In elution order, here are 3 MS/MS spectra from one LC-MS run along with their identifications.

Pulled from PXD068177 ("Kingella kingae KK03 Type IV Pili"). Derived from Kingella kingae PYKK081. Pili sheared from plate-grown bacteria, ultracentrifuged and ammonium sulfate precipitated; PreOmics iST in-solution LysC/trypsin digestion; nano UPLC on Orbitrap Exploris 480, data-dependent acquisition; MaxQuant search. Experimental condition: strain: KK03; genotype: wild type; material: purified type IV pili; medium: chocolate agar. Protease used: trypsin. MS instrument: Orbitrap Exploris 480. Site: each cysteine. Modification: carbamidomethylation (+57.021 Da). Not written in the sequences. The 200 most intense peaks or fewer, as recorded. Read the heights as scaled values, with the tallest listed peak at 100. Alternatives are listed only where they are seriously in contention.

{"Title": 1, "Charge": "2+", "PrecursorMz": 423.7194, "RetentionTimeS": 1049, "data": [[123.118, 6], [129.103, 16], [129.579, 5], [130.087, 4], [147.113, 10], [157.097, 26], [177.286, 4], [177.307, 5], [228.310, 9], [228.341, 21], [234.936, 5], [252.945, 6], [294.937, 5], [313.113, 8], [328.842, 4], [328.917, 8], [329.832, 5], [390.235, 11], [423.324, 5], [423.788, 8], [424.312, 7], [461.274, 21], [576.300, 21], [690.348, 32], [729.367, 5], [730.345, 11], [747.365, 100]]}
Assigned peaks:
129.103 a2
130.087 y1-NH3
147.113 y1
157.097 b2
390.235 y4
461.274 y5
576.300 y6
690.348 y7
730.345 y8-NH3
747.365 y8
Rank 1: VGNDAGSVK
Match confidence: 0.99
Also possible: nothing close
Bond coverage: 6 of 8
Stretches of unproven order: G6-V8

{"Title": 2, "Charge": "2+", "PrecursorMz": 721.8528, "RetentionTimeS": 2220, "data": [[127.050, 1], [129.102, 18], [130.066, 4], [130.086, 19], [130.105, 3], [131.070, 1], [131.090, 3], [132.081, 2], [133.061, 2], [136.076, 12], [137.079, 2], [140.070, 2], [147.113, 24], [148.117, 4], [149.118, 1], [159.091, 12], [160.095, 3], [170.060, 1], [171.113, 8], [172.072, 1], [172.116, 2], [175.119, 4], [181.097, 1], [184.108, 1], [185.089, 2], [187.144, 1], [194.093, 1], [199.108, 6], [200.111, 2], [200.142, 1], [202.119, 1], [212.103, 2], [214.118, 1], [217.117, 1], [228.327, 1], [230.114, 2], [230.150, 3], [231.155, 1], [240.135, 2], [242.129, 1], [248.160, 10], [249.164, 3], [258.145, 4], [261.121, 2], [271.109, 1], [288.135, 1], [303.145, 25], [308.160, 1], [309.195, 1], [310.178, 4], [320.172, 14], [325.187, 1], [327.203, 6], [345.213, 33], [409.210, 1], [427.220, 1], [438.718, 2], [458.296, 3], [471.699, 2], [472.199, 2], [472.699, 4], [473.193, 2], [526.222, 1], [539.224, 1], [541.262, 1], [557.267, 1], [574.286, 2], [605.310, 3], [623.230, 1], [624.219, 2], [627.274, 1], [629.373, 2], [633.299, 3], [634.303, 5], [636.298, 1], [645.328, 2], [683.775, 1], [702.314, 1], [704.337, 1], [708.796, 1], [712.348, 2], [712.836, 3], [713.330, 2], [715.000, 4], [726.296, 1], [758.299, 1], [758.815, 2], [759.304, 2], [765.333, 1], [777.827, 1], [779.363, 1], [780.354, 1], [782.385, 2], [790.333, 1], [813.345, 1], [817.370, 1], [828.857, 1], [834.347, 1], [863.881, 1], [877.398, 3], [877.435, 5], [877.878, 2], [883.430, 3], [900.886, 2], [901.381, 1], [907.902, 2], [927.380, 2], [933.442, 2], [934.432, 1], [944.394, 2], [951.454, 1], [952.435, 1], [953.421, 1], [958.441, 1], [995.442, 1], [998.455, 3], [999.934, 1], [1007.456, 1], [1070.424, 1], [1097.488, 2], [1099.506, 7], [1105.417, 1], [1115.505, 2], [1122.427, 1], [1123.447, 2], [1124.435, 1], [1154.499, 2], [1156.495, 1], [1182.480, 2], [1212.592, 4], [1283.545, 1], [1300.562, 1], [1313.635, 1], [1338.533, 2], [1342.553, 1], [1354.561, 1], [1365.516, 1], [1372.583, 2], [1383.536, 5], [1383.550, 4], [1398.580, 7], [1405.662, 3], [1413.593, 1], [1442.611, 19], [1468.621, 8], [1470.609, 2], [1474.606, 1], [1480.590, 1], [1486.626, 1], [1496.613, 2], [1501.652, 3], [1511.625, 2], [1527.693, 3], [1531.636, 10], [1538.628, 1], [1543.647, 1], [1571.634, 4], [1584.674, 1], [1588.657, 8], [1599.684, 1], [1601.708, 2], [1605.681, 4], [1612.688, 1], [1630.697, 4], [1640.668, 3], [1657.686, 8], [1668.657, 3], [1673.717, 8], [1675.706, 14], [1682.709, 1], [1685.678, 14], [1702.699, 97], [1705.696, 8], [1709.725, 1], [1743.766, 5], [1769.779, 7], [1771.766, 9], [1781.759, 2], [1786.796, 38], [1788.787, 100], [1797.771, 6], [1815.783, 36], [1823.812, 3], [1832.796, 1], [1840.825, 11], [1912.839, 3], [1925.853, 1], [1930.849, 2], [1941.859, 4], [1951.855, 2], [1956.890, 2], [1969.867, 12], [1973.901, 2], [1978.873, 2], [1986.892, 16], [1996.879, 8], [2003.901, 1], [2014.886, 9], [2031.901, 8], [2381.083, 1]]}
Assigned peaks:
129.102 y1-H2O
130.086 y1-NH3
130.105 y1-H2O isotope
131.090 y1-NH3 isotope
136.076 Y immonium
137.079 Y immonium isotope
147.113 y1
148.117 y1 isotope
149.118 y1 2nd isotope
202.119 a2
212.103 b2-H2O
230.114 b2
310.178 y2
325.187 b3-H2O
427.220 b4-NH3
541.262 b5-H2O
557.267 y4-NH3
574.286 y4
645.328 y5
712.348 precursor-H2O++
712.836 precursor-NH3++
779.363 b7-H2O
780.354 b7-NH3
782.385 y6
883.430 y7
951.454 b9-H2O
952.435 b9-NH3
998.455 y8
1099.506 y9
1115.505 b10-NH3
1212.592 y10
1313.635 y11
Rank 1: QTLTDTHATYYK picked at isotope +1
Match confidence: 0.90
Also possible: nothing close
Bond coverage: 10 of 11
Stretches of unproven order: T9-Y10

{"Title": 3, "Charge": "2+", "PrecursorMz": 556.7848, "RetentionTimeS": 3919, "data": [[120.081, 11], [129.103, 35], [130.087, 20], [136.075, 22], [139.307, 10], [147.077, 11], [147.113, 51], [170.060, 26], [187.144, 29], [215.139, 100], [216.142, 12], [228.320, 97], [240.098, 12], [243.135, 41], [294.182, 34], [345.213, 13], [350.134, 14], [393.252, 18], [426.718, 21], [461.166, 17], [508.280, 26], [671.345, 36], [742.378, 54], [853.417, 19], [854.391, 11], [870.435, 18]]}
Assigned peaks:
120.081 F immonium
129.103 y1-H2O
130.087 y1-NH3
136.075 Y immonium
147.113 y1
215.139 a2
216.142 a2 isotope
243.135 b2
294.182 y2
350.134 internal-AYD
393.252 y3
426.718 y7-H2O++
508.280 y4
671.345 y5
742.378 y6
853.417 y7-NH3
870.435 y7
Rank 1: LEQAYDVFK
Match confidence: 0.99
Also possible: nothing close
Bond coverage: 7 of 8
Stretches of unproven order: L1-E2